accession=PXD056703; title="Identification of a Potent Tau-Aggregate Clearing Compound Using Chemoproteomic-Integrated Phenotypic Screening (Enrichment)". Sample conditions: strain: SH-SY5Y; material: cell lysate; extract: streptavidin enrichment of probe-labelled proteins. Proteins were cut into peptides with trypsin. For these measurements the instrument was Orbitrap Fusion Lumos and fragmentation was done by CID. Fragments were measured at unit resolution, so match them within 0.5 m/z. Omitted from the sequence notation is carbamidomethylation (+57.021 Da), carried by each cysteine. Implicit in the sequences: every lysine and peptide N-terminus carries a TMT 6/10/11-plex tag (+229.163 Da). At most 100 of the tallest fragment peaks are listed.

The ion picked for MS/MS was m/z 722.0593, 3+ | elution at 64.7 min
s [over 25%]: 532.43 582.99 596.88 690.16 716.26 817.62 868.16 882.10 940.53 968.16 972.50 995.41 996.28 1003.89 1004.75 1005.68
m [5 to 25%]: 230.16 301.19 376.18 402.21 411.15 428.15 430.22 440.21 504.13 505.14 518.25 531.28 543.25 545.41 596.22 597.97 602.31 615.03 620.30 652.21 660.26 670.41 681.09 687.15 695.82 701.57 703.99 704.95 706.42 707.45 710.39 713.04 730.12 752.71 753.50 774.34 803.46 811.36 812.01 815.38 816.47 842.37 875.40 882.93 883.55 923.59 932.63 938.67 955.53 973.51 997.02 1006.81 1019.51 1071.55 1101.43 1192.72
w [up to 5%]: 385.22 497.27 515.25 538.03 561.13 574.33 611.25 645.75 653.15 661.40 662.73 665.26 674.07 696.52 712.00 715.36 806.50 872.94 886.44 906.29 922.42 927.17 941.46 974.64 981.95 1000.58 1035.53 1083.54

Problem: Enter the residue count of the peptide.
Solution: Number of residues: 14.

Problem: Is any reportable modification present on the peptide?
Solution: None.

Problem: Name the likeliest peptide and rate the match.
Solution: AELYKEPTNEELNR (99%)

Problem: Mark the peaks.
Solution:
- 596.88: b6^2
- 882.10: b11^2
- 972.50: y8
- 995.41: b13^2
- 868.16: y12^2
- 817.62: b10^2
- 532.43: b5^2
- 716.26: p-H2O^3
- 938.67: b12^2
- 932.63: y13^2
- 973.51: y8 isotope
- 543.25: b3
- 402.21: y3
- 430.22: b2
- 531.28: y4
- 752.71: b9^2
- 695.82: b8^2
- 811.36: y11^2
- 706.42: b4
- 923.59: y13-H2O^2
- 774.34: y6
- 1101.43: y9
- 1192.72: b6
- 301.19: b1
- 660.26: y5
- 875.40: y7
- 385.22: y3-NH3
- 515.25: a3

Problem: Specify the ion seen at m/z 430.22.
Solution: m/z 430.22: b2, the first 2 residues (AE), charge 1+.